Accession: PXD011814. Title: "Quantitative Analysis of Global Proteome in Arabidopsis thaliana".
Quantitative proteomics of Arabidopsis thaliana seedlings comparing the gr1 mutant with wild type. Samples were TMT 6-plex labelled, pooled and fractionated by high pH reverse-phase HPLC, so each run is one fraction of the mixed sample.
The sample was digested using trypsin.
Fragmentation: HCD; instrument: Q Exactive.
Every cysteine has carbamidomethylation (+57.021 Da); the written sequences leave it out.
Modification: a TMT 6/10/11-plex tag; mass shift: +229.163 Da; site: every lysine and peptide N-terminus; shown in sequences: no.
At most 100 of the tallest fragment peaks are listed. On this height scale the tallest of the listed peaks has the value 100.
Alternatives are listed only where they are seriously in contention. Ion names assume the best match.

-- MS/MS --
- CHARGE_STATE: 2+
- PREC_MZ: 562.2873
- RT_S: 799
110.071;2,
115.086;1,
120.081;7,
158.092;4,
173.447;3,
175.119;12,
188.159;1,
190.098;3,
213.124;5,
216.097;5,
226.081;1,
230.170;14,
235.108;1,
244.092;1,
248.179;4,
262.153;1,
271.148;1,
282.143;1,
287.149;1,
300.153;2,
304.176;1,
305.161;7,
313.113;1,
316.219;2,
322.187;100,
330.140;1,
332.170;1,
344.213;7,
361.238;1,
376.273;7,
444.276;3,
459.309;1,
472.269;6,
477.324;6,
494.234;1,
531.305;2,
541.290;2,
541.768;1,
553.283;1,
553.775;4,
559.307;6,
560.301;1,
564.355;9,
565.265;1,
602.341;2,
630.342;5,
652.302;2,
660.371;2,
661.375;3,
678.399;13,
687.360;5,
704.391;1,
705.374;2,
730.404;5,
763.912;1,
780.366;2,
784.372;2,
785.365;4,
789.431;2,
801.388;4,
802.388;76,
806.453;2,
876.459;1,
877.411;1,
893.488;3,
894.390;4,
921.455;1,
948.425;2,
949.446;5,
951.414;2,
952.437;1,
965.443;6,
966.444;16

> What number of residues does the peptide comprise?
It contains 8 residues.

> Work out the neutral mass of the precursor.
With 1.00728 as the proton mass, (m/z − 1.00728) × 2 = 1122.560 Da.

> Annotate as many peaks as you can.
m/z 175.12: y1 +R
m/z 322.19: y2 +F
m/z 494.23: y4 +GD
m/z 565.27: y5 +A
m/z 652.30: y6 +S
m/z 780.37: y7 +Q
m/z 344.21: b1 +N
m/z 472.27: b2 +Q
m/z 559.31: b3 +S
m/z 630.34: b4 +A
m/z 687.36: b5 +G
m/z 802.39: b6 +D
m/z 949.45: b7 +F
m/z 158.09: y1-NH3
m/z 304.18: y2-H2O
m/z 305.16: y2-NH3
m/z 541.29: b3-H2O
m/z 784.37: b6-H2O
m/z 785.37: b6-NH3
m/z 316.22: a1
m/z 444.28: a2
m/z 531.31: a3
m/z 602.34: a4
m/z 921.46: a7
m/z 553.28: parent-H2O(2+)
m/z 553.78: parent-NH3(2+)
m/z 216.10: internal-QS
m/z 244.09: internal-AGD
m/z 120.08: immonium F
m/z 230.17: tag ion

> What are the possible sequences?
NQSAGDFR (secure)

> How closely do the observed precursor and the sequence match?
-1.8 ppm, based on a calculated m/z of 562.2883.

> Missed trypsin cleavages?
None.

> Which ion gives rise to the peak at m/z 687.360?
The peak at m/z 687.360 comes from b5, that is, the first 5 residues (NQSAG), charge 1+.

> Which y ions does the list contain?
y1, y2, y4, y5, y6 and y7.